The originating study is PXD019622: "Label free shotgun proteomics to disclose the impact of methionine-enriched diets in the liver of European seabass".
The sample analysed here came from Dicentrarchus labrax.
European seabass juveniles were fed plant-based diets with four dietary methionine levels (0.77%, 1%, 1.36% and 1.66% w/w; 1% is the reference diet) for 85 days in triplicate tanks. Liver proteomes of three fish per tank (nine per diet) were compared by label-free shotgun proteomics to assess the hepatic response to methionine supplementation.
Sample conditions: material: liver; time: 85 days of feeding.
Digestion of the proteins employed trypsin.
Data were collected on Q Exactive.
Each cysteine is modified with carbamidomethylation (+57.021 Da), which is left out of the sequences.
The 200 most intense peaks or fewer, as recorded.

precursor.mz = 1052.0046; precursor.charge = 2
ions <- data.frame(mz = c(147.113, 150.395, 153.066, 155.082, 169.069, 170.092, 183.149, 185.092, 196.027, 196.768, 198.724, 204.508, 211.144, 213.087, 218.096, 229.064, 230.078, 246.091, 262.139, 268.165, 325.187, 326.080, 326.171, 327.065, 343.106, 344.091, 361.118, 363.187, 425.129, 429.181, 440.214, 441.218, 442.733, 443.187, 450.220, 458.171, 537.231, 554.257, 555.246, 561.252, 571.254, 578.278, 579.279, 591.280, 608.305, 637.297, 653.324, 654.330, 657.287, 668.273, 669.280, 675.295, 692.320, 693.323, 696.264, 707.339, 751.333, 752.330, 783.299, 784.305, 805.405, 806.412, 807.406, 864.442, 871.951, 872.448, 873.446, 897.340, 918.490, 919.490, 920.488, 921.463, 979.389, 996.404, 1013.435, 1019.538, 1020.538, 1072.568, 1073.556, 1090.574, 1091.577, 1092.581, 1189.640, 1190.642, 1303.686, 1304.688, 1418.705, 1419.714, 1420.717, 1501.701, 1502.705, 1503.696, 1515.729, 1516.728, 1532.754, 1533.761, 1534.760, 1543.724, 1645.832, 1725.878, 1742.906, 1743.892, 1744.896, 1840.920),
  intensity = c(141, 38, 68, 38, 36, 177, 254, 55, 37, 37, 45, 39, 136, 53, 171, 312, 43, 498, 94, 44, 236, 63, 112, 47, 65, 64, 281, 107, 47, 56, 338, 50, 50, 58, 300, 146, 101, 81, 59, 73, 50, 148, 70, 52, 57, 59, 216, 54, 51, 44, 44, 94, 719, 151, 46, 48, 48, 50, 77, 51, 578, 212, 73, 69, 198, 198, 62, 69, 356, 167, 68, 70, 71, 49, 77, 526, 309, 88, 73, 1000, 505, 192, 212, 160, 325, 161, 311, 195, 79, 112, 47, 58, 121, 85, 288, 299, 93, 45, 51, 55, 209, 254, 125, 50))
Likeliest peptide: NMDPLNDNVATLLNQSTDK
Confidence in the match: 0.99
PTMs: none; Formula: C86H143N25O34S; Calculated monoisotopic mass: 2101.9950 Da; Matched intensity: 84%; Bonds covered: 17 of 18; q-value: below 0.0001; From protein: Myosin-9 (LOC127357124, A0A8C4IEE6); Organism: Dicentrarchus labrax; Observed mass: 2101.995 Da; Order taken from the database: N1-M2
Explained peaks: y10 (1090.57) | y6 (692.32) | y7 (805.41) | y9 (1019.54) | y10 isotope (1091.58) | b2 (246.09) | y8 (918.49) | internal-DPLN (440.21) | y12 (1303.69) | b2-NH3 (229.06) | y13 (1418.71) | y9 isotope (1020.54) | y4 (450.22) | y14 isotope (1533.76) | y14 (1532.75) | b3 (361.12) | internal-PL-CO (183.15) | internal-PLN (325.19) | internal-PLNDNV (653.32) | y7 isotope (806.41) | y11 (1189.64) | y16 (1742.91) | y16++ isotope (872.45) | y16++ (871.95) | y13 isotope (1419.71) | y10 2nd isotope (1092.58) | a2 (218.10) | y8 isotope (919.49) | y12 isotope (1304.69) | y11 isotope (1190.64) | y6 isotope (693.32) | y5 (578.28) | b4 (458.17) | y1 (147.11) | internal-PL (211.14) | y14-NH3 (1515.73) | internal-DPL (326.17) | y3 (363.19) | y6-NH3 (675.30) | y2 (262.14) | y14 2nd isotope (1534.76) | y10-H2O (1072.57) | y14-NH3 isotope (1516.73) | internal-PLNDN (554.26) | y13 2nd isotope (1420.72) | b9 (1013.44) | b7-NH3 (783.30) | y10-NH3 (1073.56) | y5-NH3 (561.25) | y5 isotope (579.28) | b8-NH3 (897.34) | y8 2nd isotope (920.49) | b3-H2O (343.11) | b3-NH3 (344.09) | internal-NDNV (443.19) | y16-NH3 (1725.88) | internal-DP-CO (185.09) | internal-PLNDNV isotope (654.33) | internal-DP (213.09) | b7-NH3 isotope (784.31) | y15 (1645.83) | internal-DPLN isotope (441.22) | b5 (571.25) | b9-NH3 (996.40) | b6-NH3 (668.27) | internal-ND (230.08)